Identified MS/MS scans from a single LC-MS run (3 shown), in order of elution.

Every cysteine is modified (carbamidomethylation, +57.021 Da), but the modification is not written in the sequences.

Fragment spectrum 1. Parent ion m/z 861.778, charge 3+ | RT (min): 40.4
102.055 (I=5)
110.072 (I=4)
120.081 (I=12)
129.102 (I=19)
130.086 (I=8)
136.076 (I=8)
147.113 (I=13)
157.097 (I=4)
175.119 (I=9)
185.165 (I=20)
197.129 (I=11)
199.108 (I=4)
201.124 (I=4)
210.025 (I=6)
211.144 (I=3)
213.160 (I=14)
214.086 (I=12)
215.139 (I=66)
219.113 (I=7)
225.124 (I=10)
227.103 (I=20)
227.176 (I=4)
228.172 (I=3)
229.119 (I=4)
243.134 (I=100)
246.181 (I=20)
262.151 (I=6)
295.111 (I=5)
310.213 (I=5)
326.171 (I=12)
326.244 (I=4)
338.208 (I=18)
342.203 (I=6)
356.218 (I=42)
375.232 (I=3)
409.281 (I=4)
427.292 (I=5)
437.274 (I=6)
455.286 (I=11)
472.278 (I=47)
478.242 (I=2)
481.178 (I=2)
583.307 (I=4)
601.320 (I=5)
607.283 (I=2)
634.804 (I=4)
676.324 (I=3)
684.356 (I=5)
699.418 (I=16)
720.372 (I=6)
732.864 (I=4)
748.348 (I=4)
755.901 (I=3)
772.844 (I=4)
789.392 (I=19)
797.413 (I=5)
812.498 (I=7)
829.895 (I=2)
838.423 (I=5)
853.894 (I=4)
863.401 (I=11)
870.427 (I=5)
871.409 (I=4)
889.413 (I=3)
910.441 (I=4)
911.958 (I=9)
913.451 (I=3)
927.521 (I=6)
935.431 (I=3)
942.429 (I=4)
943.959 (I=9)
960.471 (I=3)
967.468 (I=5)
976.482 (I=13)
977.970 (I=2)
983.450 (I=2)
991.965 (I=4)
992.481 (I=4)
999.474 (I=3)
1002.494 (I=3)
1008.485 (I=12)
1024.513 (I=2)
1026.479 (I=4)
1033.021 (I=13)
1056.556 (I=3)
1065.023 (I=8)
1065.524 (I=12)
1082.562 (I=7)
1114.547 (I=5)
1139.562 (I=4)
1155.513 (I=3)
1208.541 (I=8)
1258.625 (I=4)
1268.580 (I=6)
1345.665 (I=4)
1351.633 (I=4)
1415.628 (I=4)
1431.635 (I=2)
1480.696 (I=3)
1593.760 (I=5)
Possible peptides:
1. ELLVIEFSSRPGQHELM[Oxidation]EPEVK | very strong, 99%
Explained intensity: 68% | From protein: Carboxypeptidase Z (CPZ, Q66K79) | Protein positions: 221-242 | Measured neutral mass: 2582.312 Da
Assignments: 147.113 [y1+] | 246.181 [y2+] | 472.278 [y4+] | 601.320 [y5+] | 748.348 [y6+] | 870.427 [y15++] | 943.959 [y16++] | 1008.485 [y17++] | 1065.023 [y18++] | 1114.547 [y19++] | 243.134 [b2+] | 356.218 [b3+] | 455.286 [b4+] | 129.102 [y1-H2O+] | 130.086 [y1-NH3+] | 228.172 [y2-H2O+] | 583.307 [y5-H2O+] | 684.356 [y6-CH4SO+] | 838.423 [y15-CH4SO++] | 911.958 [y16-CH4SO++] | 976.482 [y17-CH4SO++] | 999.474 [y17-H2O++] | 1033.021 [y18-CH4SO++] | 1082.562 [y19-CH4SO++] | 225.124 [b2-H2O+] | 338.208 [b3-H2O+] | 437.274 [b4-H2O+] | 102.055 [a1+] | 215.139 [a2+] | 427.292 [a4+] | 185.165 [LV-CO internal] | 199.108 [EP-CO internal] | 201.124 [EV-CO internal] | 213.160 [LV internal] | 227.103 [EP internal] | 227.176 [LL internal] | 229.119 [EV internal] | 326.171 [PEV internal] | 326.244 [LLV internal] | 342.203 [VIE internal] | 478.242 [FSSR internal] | 110.072 [imm. H] | 120.081 [imm. F] | 1065.524 [y18++ 13C]

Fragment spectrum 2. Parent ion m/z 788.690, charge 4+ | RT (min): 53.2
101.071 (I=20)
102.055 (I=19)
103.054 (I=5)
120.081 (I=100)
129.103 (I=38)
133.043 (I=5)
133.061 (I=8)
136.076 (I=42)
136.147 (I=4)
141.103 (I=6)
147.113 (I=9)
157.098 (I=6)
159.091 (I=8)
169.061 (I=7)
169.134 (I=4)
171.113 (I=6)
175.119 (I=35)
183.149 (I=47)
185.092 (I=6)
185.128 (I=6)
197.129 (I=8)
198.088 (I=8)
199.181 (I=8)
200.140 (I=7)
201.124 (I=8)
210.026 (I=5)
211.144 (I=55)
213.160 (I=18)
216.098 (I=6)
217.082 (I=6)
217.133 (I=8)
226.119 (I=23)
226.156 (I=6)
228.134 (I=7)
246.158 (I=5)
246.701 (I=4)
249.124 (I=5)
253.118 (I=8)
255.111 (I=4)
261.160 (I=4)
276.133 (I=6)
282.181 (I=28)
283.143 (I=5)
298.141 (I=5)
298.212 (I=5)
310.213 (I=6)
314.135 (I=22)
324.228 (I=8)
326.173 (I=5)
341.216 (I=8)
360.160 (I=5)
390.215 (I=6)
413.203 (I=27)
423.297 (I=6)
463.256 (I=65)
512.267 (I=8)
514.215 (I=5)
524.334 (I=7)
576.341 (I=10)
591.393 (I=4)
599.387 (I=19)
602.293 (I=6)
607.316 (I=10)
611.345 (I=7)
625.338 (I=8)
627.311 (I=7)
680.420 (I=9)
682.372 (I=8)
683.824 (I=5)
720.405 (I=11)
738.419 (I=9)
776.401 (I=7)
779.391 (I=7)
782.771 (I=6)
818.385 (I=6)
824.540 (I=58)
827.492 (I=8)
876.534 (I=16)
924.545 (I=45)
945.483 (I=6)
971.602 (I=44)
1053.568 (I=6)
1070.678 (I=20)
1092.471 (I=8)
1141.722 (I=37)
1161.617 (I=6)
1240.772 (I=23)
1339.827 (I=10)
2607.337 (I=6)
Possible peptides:
1. EGNKPVLFQGNTNPTDVVVAVFPKPLITR isolated at M+1 | strong, 85%
Explained intensity: 46% | From protein: Neuropilin-1 (NRP1, O14786) | Protein positions: 374-402 | Measured neutral mass: 3150.731 Da (M+1 peak)
Assignments: 175.119 [y1+] | 599.387 [y5+] | 824.540 [y7+] | 971.602 [y8+] | 1070.678 [y9+] | 1141.722 [y10+] | 1240.772 [y11+] | 1339.827 [y12+] | 876.534 [y16++] | 625.338 [b6+] | 738.419 [b7+] | 924.545 [y17-H2O++] | 169.061 [b2-H2O+] | 607.316 [b6-H2O+] | 720.405 [b7-H2O+] | 102.055 [a1+] | 298.212 [VVV internal] | 310.213 [PVL internal] | 314.135 [PTD internal] | 324.228 [PLI internal] | 413.203 [PTDV internal] | 611.345 [PTDVVV internal] | 101.071 [imm. Q] | 120.081 [imm. F]

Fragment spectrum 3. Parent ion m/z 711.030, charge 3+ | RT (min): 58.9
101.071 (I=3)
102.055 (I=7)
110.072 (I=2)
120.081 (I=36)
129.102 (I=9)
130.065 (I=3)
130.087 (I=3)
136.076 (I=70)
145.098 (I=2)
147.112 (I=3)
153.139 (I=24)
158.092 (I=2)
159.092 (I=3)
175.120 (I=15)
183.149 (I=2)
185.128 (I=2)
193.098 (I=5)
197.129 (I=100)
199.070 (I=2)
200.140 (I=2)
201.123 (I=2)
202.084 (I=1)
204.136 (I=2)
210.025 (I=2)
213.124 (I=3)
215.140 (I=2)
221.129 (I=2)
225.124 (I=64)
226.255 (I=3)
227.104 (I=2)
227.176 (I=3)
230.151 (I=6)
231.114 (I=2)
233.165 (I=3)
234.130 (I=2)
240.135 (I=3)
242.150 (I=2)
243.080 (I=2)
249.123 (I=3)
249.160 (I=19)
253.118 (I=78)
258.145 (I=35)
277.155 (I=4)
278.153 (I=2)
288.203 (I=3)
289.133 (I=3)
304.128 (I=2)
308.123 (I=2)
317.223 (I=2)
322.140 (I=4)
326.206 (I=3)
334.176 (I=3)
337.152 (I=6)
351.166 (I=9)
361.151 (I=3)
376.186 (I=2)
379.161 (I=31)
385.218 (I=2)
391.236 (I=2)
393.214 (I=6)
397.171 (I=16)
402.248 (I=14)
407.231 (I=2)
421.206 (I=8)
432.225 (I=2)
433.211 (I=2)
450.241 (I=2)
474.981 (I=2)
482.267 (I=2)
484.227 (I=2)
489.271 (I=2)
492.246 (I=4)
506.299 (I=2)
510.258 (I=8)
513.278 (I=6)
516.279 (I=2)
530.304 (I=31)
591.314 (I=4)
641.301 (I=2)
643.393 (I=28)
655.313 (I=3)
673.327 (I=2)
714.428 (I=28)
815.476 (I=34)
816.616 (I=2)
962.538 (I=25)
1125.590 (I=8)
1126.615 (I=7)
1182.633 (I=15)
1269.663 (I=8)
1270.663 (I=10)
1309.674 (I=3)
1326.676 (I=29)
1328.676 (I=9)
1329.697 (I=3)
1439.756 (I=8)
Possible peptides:
1. [Carbamyl]-IDSGLYLGSGYFTAIQNLR | very strong, 99%
Explained intensity: 45% | From protein: Lactotransferrin (LTF, P02788) | Protein positions: 333-351 | Measured neutral mass: 2130.068 Da
Assignments: 175.120 [y1+] | 288.203 [y2+] | 402.248 [y3+] | 530.304 [y4+] | 643.393 [y5+] | 714.428 [y6+] | 815.476 [y7+] | 962.538 [y8+] | 1125.590 [y9+] | 1182.633 [y10+] | 1269.663 [y11+] | 1326.676 [y12+] | 1439.756 [y13+] | 158.092 [y1-NH3+] | 385.218 [y3-NH3+] | 513.278 [y4-NH3+] | 1309.674 [y12-NH3+] | 129.102 [a1+] | 202.084 [GSG internal] | 240.135 [SGL-H2O internal] | 258.145 [SGL internal] | 308.123 [SGY internal] | 334.176 [GLY internal] | 101.071 [imm. Q] | 120.081 [imm. F] | 136.076 [imm. Y] | 1270.663 [y11+ 13C]

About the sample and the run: Taxon: Homo sapiens. Experimental condition: material: ejaculated spermatozoa. Proteins were cut into peptides with trypsin. Note that fragmentation was by HCD.